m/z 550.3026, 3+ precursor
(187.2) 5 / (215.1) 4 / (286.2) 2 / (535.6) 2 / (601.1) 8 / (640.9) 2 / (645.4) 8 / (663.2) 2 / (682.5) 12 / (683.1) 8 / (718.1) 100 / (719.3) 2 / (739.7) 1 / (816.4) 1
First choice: TLAYLEDVAIGEAKR
Certainty: 0.90
Alternatives: -
Modifications: none
Precursor mass error: +1.7 ppm
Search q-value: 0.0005
Measured neutral mass: 1647.886 Da
Identified fragments:
| m/z | ion |
|---|---|
| 187.2 | a2 |
| 215.1 | b2 |
| 535.6 | y10-H2O++ |
| 601.1 | y11++ |
| 682.5 | y12++ |
| 718.1 | y13++ |

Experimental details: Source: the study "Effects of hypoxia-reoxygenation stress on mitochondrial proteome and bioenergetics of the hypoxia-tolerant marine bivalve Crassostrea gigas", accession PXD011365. In terms of species, the sample is from Magallana gigas. Peptides were generated by digestion with trypsin. Fragmentation mode: CID. Fragment m/z values are accurate only to about 0.5.